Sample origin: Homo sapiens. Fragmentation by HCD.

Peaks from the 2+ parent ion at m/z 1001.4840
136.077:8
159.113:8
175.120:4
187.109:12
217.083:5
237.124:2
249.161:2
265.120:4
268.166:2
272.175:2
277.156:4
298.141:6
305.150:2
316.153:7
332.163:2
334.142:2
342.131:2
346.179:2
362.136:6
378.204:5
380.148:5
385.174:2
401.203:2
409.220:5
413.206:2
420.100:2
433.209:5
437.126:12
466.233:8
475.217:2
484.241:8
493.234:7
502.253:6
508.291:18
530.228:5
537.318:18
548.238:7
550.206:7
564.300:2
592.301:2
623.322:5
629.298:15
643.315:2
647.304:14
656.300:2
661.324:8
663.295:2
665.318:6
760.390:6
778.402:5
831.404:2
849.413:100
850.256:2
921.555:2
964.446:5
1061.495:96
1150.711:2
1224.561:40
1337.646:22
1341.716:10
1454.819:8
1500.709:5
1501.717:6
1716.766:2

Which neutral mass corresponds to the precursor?
The expression (m/z − 1.00728) × 2 evaluates to 2000.953 Da.

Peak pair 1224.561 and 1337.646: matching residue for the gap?
The peaks are 113.085 apart, matching leucine or isoleucine (L/I) with residue mass 113.084.

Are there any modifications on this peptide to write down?
The answer is no.

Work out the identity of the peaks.
849.413,y7
1061.495,y9
1224.561,y10
1337.646,y11
508.291,y4
647.304,b6-H2O
187.109,b2
159.113,a2
136.077,immonium Y
484.241,b5-H2O
493.234,DTYL internal
316.153,VDT internal
665.318,b6
502.253,b5
1501.717,y12 iso1
760.390,b7-H2O
298.141,VDT-H2O internal
362.136,DTY-H2O internal
778.402,b7
1500.709,y12
378.204,TYL internal
380.148,DTY internal
623.322,y5
964.446,y8
409.220,y3
217.083,DT internal
175.120,y1
265.120,TY internal
277.156,YL internal
401.203,b4
342.131,DPE internal
268.166,b3-H2O
237.124,TY-CO internal
831.404,y7-H2O
249.161,YL-CO internal

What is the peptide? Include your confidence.
SVVDTYLYPDPEDVFSR (secure)

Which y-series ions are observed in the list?
y1, y3, y4, y5, y7, y8, y9, y10, y11 and y12.